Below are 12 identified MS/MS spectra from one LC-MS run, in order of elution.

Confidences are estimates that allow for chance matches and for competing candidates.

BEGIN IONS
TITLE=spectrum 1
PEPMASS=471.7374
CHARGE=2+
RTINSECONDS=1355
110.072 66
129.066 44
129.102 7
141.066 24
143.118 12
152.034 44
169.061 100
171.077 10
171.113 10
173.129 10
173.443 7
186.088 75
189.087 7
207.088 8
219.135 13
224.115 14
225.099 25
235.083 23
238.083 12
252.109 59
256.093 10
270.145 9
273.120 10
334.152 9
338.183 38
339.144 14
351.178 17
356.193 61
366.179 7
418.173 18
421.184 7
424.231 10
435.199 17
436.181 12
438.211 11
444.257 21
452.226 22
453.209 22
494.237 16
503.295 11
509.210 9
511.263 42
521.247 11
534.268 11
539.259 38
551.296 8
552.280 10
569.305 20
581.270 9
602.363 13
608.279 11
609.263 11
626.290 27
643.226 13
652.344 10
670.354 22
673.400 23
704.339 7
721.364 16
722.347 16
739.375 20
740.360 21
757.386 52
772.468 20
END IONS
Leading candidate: GQSTVNHSL, probability 0.99
Modifications: none; Monoisotopic mass: 941.4567 Da; Precursor mass error: +3.8 ppm; Bonds covered: 5 of 8; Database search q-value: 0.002; Protein match: Histone-lysine N-methyltransferase 2C (KMT2C, Q8NEZ4)
Peak assignments:
m/z 110.072: immonium H
m/z 169.061: b2-NH3
m/z 171.077: int. ST-H2O
m/z 186.088: b2
m/z 189.087: int. ST
m/z 207.088: int. HS-H2O
m/z 219.135: y2
m/z 224.115: int. NH-CO
m/z 225.099: int. HS
m/z 252.109: int. NH
m/z 256.093: b3-NH3
m/z 273.120: b3
m/z 338.183: y3-H2O
m/z 339.144: int. NHS
m/z 351.178: int. VNH
m/z 356.193: y3
m/z 438.211: int. VNHS
m/z 452.226: y4-H2O
m/z 453.209: y4-NH3
m/z 551.296: y5-H2O
m/z 552.280: y5-NH3
m/z 569.305: y5
m/z 652.344: y6-H2O
m/z 670.354: y6
m/z 739.375: y7-H2O
m/z 740.360: y7-NH3
m/z 757.386: y7

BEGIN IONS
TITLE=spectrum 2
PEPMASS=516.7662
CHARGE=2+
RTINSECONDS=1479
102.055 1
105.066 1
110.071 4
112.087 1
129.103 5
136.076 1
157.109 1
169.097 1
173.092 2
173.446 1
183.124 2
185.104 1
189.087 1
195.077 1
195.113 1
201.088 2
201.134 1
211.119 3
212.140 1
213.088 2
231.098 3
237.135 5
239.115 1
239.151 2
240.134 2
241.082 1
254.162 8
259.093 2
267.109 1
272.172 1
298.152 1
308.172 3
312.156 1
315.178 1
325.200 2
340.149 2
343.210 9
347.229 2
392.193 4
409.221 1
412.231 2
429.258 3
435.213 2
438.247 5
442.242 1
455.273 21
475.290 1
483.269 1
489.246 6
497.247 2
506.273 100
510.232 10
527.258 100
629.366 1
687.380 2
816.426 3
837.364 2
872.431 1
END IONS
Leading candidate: RASPDPRAY, probability 0.98
Modifications: none; Monoisotopic mass: 1031.5148 Da; Precursor mass error: +2.9 ppm; Bonds covered: 4 of 8; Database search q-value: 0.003; Protein match: Trinucleotide repeat-containing gene 18 protein (TNRC18, O15417)
Peak assignments:
m/z 112.087: immonium R-NH3
m/z 136.076: immonium Y
m/z 211.119: b2-NH3
m/z 213.088: int. PD
m/z 254.162: int. PR
m/z 298.152: b3-NH3
m/z 315.178: b3
m/z 325.200: int. PRA
m/z 392.193: y3-NH3
m/z 409.221: y3
m/z 412.231: b4
m/z 489.246: y4-NH3
m/z 506.273: y4
m/z 510.232: b5-NH3
m/z 527.258: b5

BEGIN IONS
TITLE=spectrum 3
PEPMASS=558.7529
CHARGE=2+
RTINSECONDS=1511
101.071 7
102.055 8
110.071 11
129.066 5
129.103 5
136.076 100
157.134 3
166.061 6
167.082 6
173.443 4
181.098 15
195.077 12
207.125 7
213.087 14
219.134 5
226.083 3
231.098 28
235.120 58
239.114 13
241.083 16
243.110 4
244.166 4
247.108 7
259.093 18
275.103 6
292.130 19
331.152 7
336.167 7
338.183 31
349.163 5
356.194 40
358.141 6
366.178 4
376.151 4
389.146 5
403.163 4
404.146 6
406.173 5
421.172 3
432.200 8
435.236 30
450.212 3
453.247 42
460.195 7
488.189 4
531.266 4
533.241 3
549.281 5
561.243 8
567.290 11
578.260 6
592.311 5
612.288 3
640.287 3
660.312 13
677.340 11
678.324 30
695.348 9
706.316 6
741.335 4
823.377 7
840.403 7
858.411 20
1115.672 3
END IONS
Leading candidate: EEYQNPHTV, probability 0.99
Modifications: none; Monoisotopic mass: 1115.4884 Da; Precursor mass error: +2.6 ppm; Bonds covered: 6 of 8; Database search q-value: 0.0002; Protein match: Phosphorylase b kinase regulatory subunit alpha, skeletal muscle isoform (PHKA1, P46020)
Peak assignments:
m/z 101.071: immonium Q
m/z 102.055: a1
m/z 110.071: immonium H
m/z 136.076: immonium Y
m/z 207.125: int. PH-CO
m/z 219.134: y2
m/z 231.098: a2
m/z 235.120: int. PH
m/z 239.114: int. HT
m/z 241.083: b2-H2O
m/z 243.110: int. QN
m/z 259.093: b2
m/z 292.130: int. YQ
m/z 336.167: int. PHT
m/z 338.183: y3-H2O
m/z 349.163: int. NPH
m/z 356.194: y3
m/z 403.163: int. EYQ-H2O
m/z 404.146: b3-H2O
m/z 406.173: int. YQN
m/z 421.172: int. EYQ
m/z 435.236: y4-H2O
m/z 450.212: int. NPHT
m/z 453.247: y4
m/z 549.281: y5-H2O
m/z 567.290: y5
m/z 677.340: y6-H2O
m/z 678.324: y6-NH3
m/z 695.348: y6
m/z 840.403: y7-H2O
m/z 858.411: y7

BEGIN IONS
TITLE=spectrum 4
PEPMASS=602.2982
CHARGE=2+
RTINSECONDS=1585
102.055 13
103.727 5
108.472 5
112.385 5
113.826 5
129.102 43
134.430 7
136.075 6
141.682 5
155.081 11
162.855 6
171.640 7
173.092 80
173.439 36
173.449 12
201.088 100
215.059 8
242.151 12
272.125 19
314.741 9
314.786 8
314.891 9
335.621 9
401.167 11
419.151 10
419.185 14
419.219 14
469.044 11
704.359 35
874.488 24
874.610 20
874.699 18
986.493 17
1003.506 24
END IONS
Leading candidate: AEAEVDNSKQL, probability 0.90
Modifications: none; Monoisotopic mass: 1202.5779 Da; Precursor mass error: +3.3 ppm; Bonds covered: 4 of 10; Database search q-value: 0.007; Protein match: Histone-lysine N-methyltransferase 2C (KMT2C, Q8NEZ4)
Peak assignments:
m/z 102.055: immonium E
m/z 173.092: a2
m/z 201.088: b2
m/z 242.151: y2-H2O
m/z 272.125: b3
m/z 401.167: b4
m/z 704.359: y6
m/z 1003.506: y9

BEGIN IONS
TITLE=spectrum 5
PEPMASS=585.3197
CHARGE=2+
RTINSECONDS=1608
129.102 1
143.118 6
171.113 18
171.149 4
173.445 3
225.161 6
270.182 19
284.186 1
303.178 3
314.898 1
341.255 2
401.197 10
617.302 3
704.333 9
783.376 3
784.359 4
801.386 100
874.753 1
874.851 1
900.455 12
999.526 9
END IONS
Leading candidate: AVVVPSGQEQR, probability 0.99
Modifications: none; Monoisotopic mass: 1168.6200 Da; Precursor mass error: +4.1 ppm; Bonds covered: 6 of 10; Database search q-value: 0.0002; Protein match: HLA class I histocompatibility antigen, C alpha chain (HLA-C, P10321)
Peak assignments:
m/z 143.118: a2
m/z 171.113: b2
m/z 270.182: b3
m/z 303.178: y2
m/z 401.197: y7 2+
m/z 617.302: y5
m/z 704.333: y6
m/z 783.376: y7-H2O
m/z 784.359: y7-NH3
m/z 801.386: y7
m/z 900.455: y8
m/z 999.526: y9

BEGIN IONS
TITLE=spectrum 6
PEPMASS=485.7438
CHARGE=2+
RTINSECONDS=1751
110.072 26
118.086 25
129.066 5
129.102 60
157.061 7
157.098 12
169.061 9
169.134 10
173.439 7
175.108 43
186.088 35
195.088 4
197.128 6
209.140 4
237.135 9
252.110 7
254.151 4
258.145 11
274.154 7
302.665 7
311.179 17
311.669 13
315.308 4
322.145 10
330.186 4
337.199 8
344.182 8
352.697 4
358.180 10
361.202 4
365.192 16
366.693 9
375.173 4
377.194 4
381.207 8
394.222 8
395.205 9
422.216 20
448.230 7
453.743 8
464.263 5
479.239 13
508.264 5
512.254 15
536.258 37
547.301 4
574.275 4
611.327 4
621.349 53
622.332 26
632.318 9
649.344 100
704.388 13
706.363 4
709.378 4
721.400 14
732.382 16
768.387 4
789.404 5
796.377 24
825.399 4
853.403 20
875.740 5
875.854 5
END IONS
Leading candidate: GQVHGGLM(ox)GV, probability 0.99
Modifications: oxidation on M8; Monoisotopic mass: 969.4702 Da; Precursor mass error: +2.9 ppm; Bonds covered: 7 of 9; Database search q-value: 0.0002; Protein match: Glycerol-3-phosphate acyltransferase 4 (GPAT4, Q86UL3)
Peak assignments:
m/z 110.072: immonium H
m/z 118.086: y1
m/z 157.098: y2-H2O
m/z 169.061: b2-NH3
m/z 175.108: y2
m/z 186.088: b2
m/z 195.088: int. HG
m/z 209.140: int. VH-CO
m/z 237.135: int. VH
m/z 252.110: int. HGG
m/z 258.145: y3-CH4SO
m/z 322.145: y3
m/z 365.192: int. QVH
m/z 375.173: int. GGLM(ox)
m/z 394.222: a4
m/z 422.216: b4
m/z 453.743: precursor-CH4SO 2+
m/z 479.239: b5
m/z 508.264: a6
m/z 536.258: b6
m/z 621.349: a7
m/z 622.332: y7-CH4SO
m/z 632.318: b7-NH3
m/z 649.344: b7
m/z 721.400: y8-CH4SO
m/z 732.382: b8-CH4SO
m/z 768.387: a8
m/z 789.404: b9-CH4SO
m/z 796.377: b8
m/z 853.403: b9

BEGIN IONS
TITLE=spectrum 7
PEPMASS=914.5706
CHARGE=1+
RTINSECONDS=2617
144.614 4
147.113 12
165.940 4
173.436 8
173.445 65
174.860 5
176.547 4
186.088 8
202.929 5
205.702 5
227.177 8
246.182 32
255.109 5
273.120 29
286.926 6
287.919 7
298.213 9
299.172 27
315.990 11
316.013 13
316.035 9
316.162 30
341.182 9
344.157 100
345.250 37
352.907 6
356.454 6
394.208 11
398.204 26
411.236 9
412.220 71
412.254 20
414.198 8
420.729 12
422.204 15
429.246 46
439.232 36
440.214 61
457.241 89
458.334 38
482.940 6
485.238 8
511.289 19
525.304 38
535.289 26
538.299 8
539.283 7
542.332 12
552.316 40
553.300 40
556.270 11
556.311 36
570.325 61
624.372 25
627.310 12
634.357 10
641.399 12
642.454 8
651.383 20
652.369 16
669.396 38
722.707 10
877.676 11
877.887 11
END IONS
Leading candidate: GTNALLVVK, probability 0.99
Modifications: none; Monoisotopic mass: 913.5597 Da; Precursor mass error: +4.0 ppm; Bonds covered: 6 of 8; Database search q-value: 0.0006; Protein match: RNA polymerase II-associated factor 1 homolog (PAF1, Q8N7H5)
Peak assignments:
m/z 147.113: y1
m/z 186.088: int. NA
m/z 227.177: int. LL
m/z 246.182: y2
m/z 273.120: b3
m/z 298.213: int. ALL
m/z 299.172: int. NAL
m/z 316.162: a4
m/z 344.157: b4
m/z 345.250: y3
m/z 412.254: int. NALL
m/z 429.246: a5
m/z 439.232: b5-H2O
m/z 440.214: b5-NH3
m/z 457.241: b5
m/z 458.334: y4
m/z 542.332: a6
m/z 552.316: b6-H2O
m/z 553.300: b6-NH3
m/z 570.325: b6
m/z 641.399: a7
m/z 642.454: y6
m/z 651.383: b7-H2O
m/z 652.369: b7-NH3
m/z 669.396: b7

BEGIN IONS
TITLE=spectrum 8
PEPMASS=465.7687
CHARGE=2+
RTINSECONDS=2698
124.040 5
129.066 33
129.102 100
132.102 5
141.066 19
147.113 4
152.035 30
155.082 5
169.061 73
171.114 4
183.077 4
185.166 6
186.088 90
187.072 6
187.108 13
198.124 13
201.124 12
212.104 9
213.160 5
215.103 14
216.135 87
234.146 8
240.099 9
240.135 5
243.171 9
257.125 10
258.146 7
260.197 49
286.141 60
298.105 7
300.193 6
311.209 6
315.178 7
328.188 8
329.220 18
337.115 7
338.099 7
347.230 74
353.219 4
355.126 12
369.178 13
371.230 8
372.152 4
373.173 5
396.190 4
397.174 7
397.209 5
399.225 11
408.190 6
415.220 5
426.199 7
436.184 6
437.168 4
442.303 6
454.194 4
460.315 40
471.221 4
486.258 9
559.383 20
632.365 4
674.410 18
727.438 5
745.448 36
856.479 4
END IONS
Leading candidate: GQADVISKL, probability 0.99
Modifications: none; Monoisotopic mass: 929.5182 Da; Precursor mass error: +5.0 ppm; Bonds covered: 7 of 8; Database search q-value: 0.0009; Protein match: Sodium/hydrogen exchanger 8 (SLC9A8, Q9Y2E8)
Peak assignments:
m/z 132.102: y1
m/z 169.061: b2-NH3
m/z 185.166: int. VI-CO
m/z 186.088: b2
m/z 187.072: int. AD
m/z 187.108: int. DV-CO
m/z 198.124: int. SK-H2O
m/z 201.124: int. IS
m/z 213.160: int. VI
m/z 215.103: int. DV
m/z 216.135: int. SK
m/z 240.099: b3-NH3
m/z 243.171: y2-NH3
m/z 257.125: b3
m/z 260.197: y2
m/z 286.141: int. ADV
m/z 300.193: int. VIS
m/z 328.188: int. DVI
m/z 329.220: y3-H2O
m/z 347.230: y3
m/z 355.126: b4-NH3
m/z 372.152: b4
m/z 399.225: int. ADVI
m/z 415.220: int. DVIS
m/z 442.303: y4-H2O
m/z 454.194: b5-NH3
m/z 460.315: y4
m/z 471.221: b5
m/z 559.383: y5
m/z 674.410: y6
m/z 727.438: y7-H2O
m/z 745.448: y7
m/z 856.479: y8-NH3

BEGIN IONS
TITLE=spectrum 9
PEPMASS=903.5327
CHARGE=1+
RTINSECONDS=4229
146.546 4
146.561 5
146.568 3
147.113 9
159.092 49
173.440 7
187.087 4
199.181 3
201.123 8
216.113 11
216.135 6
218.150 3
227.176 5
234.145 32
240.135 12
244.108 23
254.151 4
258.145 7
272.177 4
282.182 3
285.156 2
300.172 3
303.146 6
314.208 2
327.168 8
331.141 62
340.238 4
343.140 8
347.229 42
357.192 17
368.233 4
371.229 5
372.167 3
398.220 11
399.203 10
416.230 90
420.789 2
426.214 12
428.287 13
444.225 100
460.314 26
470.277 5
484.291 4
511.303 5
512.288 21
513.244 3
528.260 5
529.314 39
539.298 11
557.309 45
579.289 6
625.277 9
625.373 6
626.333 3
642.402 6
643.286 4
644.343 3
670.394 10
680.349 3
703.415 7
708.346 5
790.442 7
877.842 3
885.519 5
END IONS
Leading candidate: LSGWILSK, probability 0.99
Modifications: none; Monoisotopic mass: 902.5226 Da; Precursor mass error: +3.2 ppm; Bonds covered: 7 of 7; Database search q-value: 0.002; Protein match: Calnexin (CANX, P27824)
Peak assignments:
m/z 147.113: y1
m/z 159.092: immonium W
m/z 199.181: int. IL-CO
m/z 201.123: b2
m/z 216.113: int. GW-CO
m/z 216.135: y2-H2O
m/z 227.176: int. IL
m/z 234.145: y2
m/z 244.108: int. GW
m/z 258.145: b3
m/z 272.177: int. WI-CO
m/z 300.172: int. WI
m/z 314.208: int. ILS
m/z 331.141: int. SGW
m/z 347.229: y3
m/z 357.192: int. GWI
m/z 416.230: a4
m/z 426.214: b4-H2O
m/z 444.225: b4
m/z 460.314: y4
m/z 470.277: int. GWIL
m/z 529.314: a5
m/z 539.298: b5-H2O
m/z 557.309: b5
m/z 642.402: a6
m/z 670.394: b6
m/z 703.415: y6
m/z 790.442: y7
m/z 885.519: precursor-H2O

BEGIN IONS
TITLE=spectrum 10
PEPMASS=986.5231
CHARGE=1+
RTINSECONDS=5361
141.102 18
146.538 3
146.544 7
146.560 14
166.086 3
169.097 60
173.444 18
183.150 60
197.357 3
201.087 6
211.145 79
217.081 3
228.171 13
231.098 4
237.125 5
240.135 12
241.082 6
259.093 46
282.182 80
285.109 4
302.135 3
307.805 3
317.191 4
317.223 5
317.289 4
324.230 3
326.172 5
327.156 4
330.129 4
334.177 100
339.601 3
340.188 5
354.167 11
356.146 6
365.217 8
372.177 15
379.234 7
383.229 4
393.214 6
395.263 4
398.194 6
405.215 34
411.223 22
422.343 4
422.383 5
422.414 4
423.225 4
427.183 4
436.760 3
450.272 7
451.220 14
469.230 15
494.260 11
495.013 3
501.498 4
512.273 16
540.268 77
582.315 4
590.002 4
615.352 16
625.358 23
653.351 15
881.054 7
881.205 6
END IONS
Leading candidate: EEIPLAPAF, probability 0.99
Modifications: none; Monoisotopic mass: 985.5120 Da; Precursor mass error: +3.8 ppm; Bonds covered: 7 of 8; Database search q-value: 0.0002; Protein match: Protein strawberry notch homolog 2 (SBNO2, Q9Y2G9)
Peak assignments:
m/z 166.086: y1
m/z 231.098: a2
m/z 237.125: y2
m/z 240.135: int. APA
m/z 259.093: b2
m/z 282.182: int. PLA
m/z 324.230: int. IPL
m/z 334.177: y3
m/z 340.188: int. EIP
m/z 372.177: b3
m/z 379.234: int. PLAP
m/z 395.263: int. IPLA
m/z 405.215: y4
m/z 450.272: int. PLAPA
m/z 451.220: b4-H2O
m/z 469.230: b4
m/z 582.315: b5
m/z 615.352: y6
m/z 625.358: a6
m/z 653.351: b6

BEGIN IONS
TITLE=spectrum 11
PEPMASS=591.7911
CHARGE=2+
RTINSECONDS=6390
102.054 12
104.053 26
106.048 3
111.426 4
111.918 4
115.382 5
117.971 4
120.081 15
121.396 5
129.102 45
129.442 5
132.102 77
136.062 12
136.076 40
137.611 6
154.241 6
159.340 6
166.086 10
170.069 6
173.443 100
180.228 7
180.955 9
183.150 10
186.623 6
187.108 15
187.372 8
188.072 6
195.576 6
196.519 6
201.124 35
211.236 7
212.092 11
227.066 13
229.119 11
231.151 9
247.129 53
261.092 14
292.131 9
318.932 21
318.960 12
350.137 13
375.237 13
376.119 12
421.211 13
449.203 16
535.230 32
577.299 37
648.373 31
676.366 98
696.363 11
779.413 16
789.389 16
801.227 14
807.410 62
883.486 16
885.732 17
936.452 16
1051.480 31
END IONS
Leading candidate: KVFSDVMEDL, probability 0.99
Modifications: none; Monoisotopic mass: 1181.5638 Da; Precursor mass error: +3.2 ppm; Bonds covered: 6 of 9; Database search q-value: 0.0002; Protein match: Ribonucleoside-diphosphate reductase large subunit (RRM1, P23921)
Peak assignments:
m/z 102.054: immonium E
m/z 104.053: immonium M
m/z 120.081: immonium F
m/z 132.102: y1
m/z 229.119: y2-H2O
m/z 247.129: y2
m/z 261.092: int. ME
m/z 350.137: int. FSD
m/z 375.237: b3
m/z 376.119: int. MED
m/z 449.203: int. VFSD
m/z 577.299: b5
m/z 648.373: a6
m/z 676.366: b6
m/z 779.413: a7
m/z 789.389: b7-H2O
m/z 807.410: b7
m/z 936.452: b8
m/z 1051.480: b9

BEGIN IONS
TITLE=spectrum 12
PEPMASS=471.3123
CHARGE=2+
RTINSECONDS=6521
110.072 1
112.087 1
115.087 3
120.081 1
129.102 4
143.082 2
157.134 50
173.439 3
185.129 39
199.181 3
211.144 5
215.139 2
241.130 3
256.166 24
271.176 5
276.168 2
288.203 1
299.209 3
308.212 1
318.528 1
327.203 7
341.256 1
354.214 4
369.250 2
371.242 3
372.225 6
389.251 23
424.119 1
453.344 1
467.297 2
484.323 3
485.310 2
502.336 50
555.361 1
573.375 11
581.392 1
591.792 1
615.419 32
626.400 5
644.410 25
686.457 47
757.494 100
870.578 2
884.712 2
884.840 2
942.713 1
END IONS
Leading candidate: ALAAILTRL, probability 0.99
Modifications: none; Monoisotopic mass: 940.6070 Da; Precursor mass error: +3.3 ppm; Bonds covered: 7 of 8; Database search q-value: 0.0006; Protein match: Hexokinase HKDC1 (HKDC1, Q2TB90)
Peak assignments:
m/z 112.087: immonium R-NH3
m/z 115.087: int. AA-CO
m/z 143.082: int. AA
m/z 157.134: a2
m/z 185.129: b2
m/z 215.139: int. LT
m/z 256.166: b3
m/z 271.176: y2-NH3
m/z 288.203: y2
m/z 299.209: y5-H2O 2+
m/z 308.212: y5 2+
m/z 327.203: b4
m/z 369.250: int. LAAI
m/z 371.242: y3-H2O
m/z 372.225: y3-NH3
m/z 389.251: y3
m/z 484.323: y4-H2O
m/z 485.310: y4-NH3
m/z 502.336: y4
m/z 615.419: y5
m/z 686.457: y6
m/z 757.494: y7
m/z 870.578: y8

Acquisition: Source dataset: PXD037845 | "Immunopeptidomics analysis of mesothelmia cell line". The sample material stems from Homo sapiens. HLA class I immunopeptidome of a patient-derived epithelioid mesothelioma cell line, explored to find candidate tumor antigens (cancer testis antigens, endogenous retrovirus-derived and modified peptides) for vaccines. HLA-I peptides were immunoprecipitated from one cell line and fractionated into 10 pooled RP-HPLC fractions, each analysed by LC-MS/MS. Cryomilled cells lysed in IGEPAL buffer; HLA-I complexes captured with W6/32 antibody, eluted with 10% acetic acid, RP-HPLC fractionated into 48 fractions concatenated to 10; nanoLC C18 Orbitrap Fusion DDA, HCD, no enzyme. Take into account that no protease digestion was applied to these peptides. Data acquired on Orbitrap Fusion.